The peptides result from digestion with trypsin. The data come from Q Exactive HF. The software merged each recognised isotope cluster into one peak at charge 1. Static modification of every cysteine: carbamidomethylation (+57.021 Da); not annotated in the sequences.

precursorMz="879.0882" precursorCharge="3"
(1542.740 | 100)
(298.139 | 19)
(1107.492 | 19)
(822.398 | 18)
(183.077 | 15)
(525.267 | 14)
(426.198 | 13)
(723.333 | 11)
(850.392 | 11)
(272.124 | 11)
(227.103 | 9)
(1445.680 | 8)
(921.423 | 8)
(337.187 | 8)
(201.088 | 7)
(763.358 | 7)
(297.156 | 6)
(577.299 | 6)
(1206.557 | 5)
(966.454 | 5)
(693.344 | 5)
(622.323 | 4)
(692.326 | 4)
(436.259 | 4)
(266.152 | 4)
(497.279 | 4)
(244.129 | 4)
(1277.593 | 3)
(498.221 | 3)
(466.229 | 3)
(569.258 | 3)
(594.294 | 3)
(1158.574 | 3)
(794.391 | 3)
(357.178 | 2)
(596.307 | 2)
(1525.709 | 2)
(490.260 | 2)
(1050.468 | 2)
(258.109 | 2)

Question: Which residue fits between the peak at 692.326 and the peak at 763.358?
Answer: The gap is 71.032, which matches alanine (A), residue mass 71.037.

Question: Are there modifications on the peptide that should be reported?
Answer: Yes, namely acetylation on the N-terminus.

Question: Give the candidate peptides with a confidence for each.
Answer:
1. [Acetyl]-SAAPEAPAQEVPPAAVGEASADSSQQK (99%)

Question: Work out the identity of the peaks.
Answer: 490.26 is y(4), 577.30 is y(5), 692.33 is y(6), 763.36 is y(7), 850.39 is y(8), 921.42 is y(9), 1050.47 is y(10), 1107.49 is y(11), 1206.56 is y(12), 1277.59 is y(13), 1445.68 is y(15), 1542.74 is y(16), 201.09 is b(2), 272.12 is b(3), 498.22 is b(5), 569.26 is b(6), 1525.71 is y(16)-NH3, 183.08 is b(2)-H2O, 244.13 is a(3), 227.10 is internal PE, 258.11 is internal QE, 266.15 is internal PPA, 297.16 is internal PAQ, 298.14 is internal APE, 337.19 is internal PPAA, 357.18 is internal QEV, 426.20 is internal PAQE, 466.23 is internal PEAPA, 525.27 is internal PAQEV, 622.32 is internal PAQEVP

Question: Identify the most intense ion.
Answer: m/z 1542.740, ion y(16), the last 16 residues (PPAAVGEASADSSQQK), charge 1+.

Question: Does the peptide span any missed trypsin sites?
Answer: No site was missed.

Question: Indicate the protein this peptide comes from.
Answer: Tryptophan--tRNA ligase, cytoplasmic (BJF96_g5397, A0AA45ALC2), residues 2 to 28; the same sequence is also encoded elsewhere (other genes: 1).

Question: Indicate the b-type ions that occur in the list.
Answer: b2, b3, b5 and b6.